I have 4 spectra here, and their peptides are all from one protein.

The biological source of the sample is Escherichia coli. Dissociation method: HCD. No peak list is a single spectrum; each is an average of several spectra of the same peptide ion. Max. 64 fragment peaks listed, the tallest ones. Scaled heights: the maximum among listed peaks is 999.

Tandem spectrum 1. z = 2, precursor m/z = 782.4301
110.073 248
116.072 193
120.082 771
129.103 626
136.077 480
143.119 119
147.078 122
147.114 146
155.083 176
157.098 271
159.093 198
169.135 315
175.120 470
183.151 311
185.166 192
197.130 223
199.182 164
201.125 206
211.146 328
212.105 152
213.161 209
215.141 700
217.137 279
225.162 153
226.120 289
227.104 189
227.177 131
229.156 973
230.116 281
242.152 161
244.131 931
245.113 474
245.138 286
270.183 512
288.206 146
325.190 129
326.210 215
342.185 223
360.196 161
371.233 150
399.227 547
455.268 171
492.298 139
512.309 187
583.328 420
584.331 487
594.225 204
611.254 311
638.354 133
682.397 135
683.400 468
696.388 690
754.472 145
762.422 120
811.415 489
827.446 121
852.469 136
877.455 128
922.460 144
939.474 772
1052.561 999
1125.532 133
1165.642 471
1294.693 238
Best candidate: GVLEILQDGFGFLR
Match confidence: 0.99
Assignments:
m/z 120.082: imm F
m/z 129.103: a2
m/z 157.098: b2
m/z 175.120: y1
m/z 270.183: b3
m/z 288.206: y2
m/z 371.233: a4
m/z 399.227: b4
m/z 492.298: y4
m/z 512.309: b5
m/z 583.328: y10²⁺
m/z 696.388: y6
m/z 811.415: y7
m/z 939.474: y8
m/z 1052.561: y9
m/z 1165.642: y10
m/z 1294.693: y11

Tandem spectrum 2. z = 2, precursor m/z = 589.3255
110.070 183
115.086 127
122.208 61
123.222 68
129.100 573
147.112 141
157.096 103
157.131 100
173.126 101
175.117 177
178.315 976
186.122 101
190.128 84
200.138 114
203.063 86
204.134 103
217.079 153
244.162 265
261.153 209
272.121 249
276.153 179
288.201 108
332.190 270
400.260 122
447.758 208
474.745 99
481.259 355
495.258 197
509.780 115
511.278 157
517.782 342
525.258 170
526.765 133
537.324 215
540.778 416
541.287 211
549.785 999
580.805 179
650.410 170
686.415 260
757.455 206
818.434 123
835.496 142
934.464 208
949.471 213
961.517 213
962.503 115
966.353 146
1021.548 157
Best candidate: GVDANALHRPK
Match confidence: 0.99
Assignments:
m/z 110.070: imm H
m/z 129.100: a2
m/z 147.112: y1
m/z 157.096: b2
m/z 244.162: y2
m/z 272.121: b3
m/z 400.260: y3
m/z 511.278: y9²⁺
m/z 537.324: y4
m/z 580.805: precursor-NH3²⁺
m/z 650.410: y5
m/z 818.434: y7-NH3
m/z 835.496: y7
m/z 934.464: b9
m/z 1021.548: y9

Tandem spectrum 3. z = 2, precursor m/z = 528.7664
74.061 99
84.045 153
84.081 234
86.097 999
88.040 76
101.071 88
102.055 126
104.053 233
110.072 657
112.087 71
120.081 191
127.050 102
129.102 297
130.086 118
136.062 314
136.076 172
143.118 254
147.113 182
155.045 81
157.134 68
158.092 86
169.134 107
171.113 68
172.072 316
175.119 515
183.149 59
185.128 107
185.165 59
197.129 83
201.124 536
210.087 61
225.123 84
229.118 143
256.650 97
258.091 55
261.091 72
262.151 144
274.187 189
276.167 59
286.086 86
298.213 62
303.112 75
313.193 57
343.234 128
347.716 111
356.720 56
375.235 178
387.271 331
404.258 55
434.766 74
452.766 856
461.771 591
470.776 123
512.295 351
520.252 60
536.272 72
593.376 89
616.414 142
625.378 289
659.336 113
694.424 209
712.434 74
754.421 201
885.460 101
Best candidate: GNMELHLSR
Match confidence: 0.99
Assignments:
m/z 84.045: imm E-H2O
m/z 86.097: imm L/I
m/z 102.055: imm E
m/z 104.053: imm M
m/z 110.072: imm H
m/z 112.087: imm R-NH3
m/z 155.045: b2-NH3
m/z 158.092: y1-NH3
m/z 172.072: b2
m/z 175.119: y1
m/z 256.650: y4²⁺
m/z 262.151: y2
m/z 286.086: b3-NH3
m/z 303.112: b3
m/z 313.193: y5²⁺
m/z 375.235: y3
m/z 512.295: y4
m/z 520.252: precursor-NH3²⁺
m/z 625.378: y5
m/z 754.421: y6
m/z 885.460: y7

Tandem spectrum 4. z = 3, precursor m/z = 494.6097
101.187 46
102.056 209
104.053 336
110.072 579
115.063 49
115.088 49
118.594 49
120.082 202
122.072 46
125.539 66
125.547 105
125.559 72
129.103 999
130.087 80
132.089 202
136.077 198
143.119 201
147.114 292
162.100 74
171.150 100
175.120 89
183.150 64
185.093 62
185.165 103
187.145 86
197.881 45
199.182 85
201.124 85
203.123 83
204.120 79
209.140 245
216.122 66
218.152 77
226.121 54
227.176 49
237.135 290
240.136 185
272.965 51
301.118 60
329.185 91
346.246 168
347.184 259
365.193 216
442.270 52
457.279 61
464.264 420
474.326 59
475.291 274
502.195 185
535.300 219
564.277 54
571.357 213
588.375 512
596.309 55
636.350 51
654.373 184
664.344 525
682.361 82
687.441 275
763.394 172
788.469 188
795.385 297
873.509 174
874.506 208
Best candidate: HVQVAEMVIEKAK
Match confidence: 0.99
Assignments:
m/z 102.056: imm E
m/z 104.053: imm M
m/z 110.072: imm H
m/z 129.103: y1-H2O
m/z 130.087: y1-NH3
m/z 147.114: y1
m/z 201.124: y2-NH3
m/z 209.140: a2
m/z 218.152: y2
m/z 237.135: b2
m/z 329.185: int. EKA
m/z 346.246: y3
m/z 347.184: b3-H2O
m/z 365.193: b3
m/z 442.270: int. IEKA
m/z 457.279: y4-H2O
m/z 464.264: b4
m/z 475.291: y4
m/z 535.300: b5
m/z 588.375: y5
m/z 636.350: a6
m/z 664.344: b6
m/z 687.441: y6
m/z 795.385: b7

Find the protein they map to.
Transcription termination factor Rho (rho, P0AG30).

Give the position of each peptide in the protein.
GVLEILQDGFGFLR (53-66), HVQVAEMVIEKAK (239-251), GVDANALHRPK (288-298), GNMELHLSR (339-347).

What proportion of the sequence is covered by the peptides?
The sequence coverage is 47 of 419 residues, equal to 11%.